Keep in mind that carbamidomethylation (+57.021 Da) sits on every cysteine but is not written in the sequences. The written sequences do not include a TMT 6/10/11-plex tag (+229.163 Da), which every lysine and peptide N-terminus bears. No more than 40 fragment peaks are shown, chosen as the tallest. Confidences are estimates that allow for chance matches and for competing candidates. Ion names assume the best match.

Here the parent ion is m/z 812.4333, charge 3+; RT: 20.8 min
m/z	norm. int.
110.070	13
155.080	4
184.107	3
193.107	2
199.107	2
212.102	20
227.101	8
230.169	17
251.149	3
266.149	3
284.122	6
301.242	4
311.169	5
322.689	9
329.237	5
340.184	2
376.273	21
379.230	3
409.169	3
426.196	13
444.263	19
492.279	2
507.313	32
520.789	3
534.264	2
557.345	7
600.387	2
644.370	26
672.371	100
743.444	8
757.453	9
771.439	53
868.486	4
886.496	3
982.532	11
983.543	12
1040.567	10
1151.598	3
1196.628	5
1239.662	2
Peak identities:
- 376.27: y1 +K
- 507.31: y2 +M
- 644.37: y3 +H
- 322.69: y3^2
- 757.45: y4 +L
- 379.23: y4^2
- 886.50: y5 +E
- 983.54: y6 +P
- 492.28: y6^2
- 1040.57: y7 +G
- 520.79: y7^2
- 1239.66: y9 +AQ
- 329.24: b1 +V
- 444.26: b2 +D
- 557.35: b3 +I
- 672.37: b4 +D
- 771.44: b5 +V
- 868.49: b6 +P
- 982.53: b7 +N
- 1196.63: b9 +VD
- 1151.60: y8-17
- 301.24: a1
- 743.44: a5
- 155.08: internal-GP
- 184.11: internal-PN-28
- 199.11: internal-PE-28
- 212.10: internal-PN
- 227.10: internal-PE
- 251.15: internal-LH
- 284.12: internal-GPE
- 311.17: internal-VPN
- 340.18: internal-PEL
- 426.20: internal-DVPN
- 110.07: imm H
- 230.17: intact tag
ID: VDIDVPNVDAQGPELHMK
ID confidence: very strong, 99%
Chemical formula: C101[13C]8H177N25[15N]2O33S
Monoisotopic mass: 2434.2932 Da
Mass error: -6.2 ppm
Residues the ladder does not order: V8-D9, A10-Q11

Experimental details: They suggest casein labelled with tandem mass tags (TMT) and measured in four runs, possibly as a method or standard test. Digestion: trypsin. Acquired with HCD fragmentation.